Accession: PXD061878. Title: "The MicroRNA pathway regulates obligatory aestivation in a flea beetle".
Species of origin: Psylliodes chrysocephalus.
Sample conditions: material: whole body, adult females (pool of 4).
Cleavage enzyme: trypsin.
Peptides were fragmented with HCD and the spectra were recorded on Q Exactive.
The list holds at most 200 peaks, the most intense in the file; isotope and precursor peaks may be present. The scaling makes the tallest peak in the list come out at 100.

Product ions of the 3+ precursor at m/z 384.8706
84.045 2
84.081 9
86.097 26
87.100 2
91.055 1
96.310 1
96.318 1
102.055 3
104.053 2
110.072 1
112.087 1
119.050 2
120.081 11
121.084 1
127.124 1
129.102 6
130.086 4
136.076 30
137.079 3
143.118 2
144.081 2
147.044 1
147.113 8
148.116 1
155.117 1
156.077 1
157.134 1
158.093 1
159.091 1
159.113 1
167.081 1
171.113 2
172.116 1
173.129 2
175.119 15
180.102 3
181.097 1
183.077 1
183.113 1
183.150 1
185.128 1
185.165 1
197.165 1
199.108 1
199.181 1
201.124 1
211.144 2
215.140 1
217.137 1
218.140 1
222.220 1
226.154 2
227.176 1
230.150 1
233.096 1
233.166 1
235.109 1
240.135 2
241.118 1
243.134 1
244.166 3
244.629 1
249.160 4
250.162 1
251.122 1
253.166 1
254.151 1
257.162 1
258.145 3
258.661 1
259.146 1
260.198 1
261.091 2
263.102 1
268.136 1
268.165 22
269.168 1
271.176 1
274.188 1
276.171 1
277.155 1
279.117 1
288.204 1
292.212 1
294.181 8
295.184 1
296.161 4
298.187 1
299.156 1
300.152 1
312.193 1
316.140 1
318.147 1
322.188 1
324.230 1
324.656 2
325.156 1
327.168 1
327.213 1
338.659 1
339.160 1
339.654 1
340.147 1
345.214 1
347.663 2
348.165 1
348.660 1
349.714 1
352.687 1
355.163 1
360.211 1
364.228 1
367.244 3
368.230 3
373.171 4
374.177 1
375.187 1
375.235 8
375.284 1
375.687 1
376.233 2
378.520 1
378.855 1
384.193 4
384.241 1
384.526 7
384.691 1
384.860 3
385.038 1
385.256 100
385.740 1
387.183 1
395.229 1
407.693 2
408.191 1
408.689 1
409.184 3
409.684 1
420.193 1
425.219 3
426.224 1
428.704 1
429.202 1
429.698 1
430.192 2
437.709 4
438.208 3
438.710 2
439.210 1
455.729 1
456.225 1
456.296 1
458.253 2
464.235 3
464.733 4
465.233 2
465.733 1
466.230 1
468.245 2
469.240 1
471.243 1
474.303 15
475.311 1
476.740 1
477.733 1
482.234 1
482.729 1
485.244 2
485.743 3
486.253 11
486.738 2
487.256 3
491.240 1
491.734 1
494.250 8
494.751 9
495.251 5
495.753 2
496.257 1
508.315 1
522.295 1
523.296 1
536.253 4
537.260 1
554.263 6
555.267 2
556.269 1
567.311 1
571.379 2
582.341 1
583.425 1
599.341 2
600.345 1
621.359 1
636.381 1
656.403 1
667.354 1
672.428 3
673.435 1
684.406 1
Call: KEDLLEMFK (confidence 99%)
Modified residues: none
Molecular formula: C52H85N11O16S
Calculated monoisotopic mass: 1151.5896 Da
Error: +0.3 ppm
Explained intensity: 25%
Backbone bonds with an ion: 7 of 8
Source protein: threonine--tRNA ligase (PSYICH_LOCUS6864, A0A9P0CRA3)
Taxon: Psylliodes chrysocephalus
Measured neutral mass: 1151.590 Da
Explained peaks: immonium L/I 86.10 | immonium F 120.08 | b4+ 486.25 | immonium K-NH3 84.08 | y1+ 147.11 | y2+ 294.18 | y1-H2O+ 129.10 | y4+ 554.26 | y4-H2O+ 536.25 | b3+ 373.17 | y1-NH3+ 130.09 | y3+ 425.22 | immonium E 102.06 | b2+ 258.15 | internal LLEM 487.26 | immonium M 104.05 | b4-H2O+ 468.25 | immonium E-H2O 84.05 | y4+ iso1 555.27 | immonium L/I iso1 87.10 | b5+ 599.34 | b2-H2O+ 240.14 | b3-H2O+ 355.16 | y2-H2O+ 276.17 | y2-NH3+ 277.16 | y2+ iso1 295.18 | immonium F iso1 121.08 | y3+ iso1 426.22 | y4-H2O+ iso1 537.26 | internal LEM 374.18 | y7+++ 299.16 | b5+ iso1 600.35 | y5+ 667.35 | b2+ iso1 259.15 | y4+ iso2 556.27 | a2+ 230.15 | b2-NH3+ 241.12 | internal EDLL 471.24 | y1+ iso1 148.12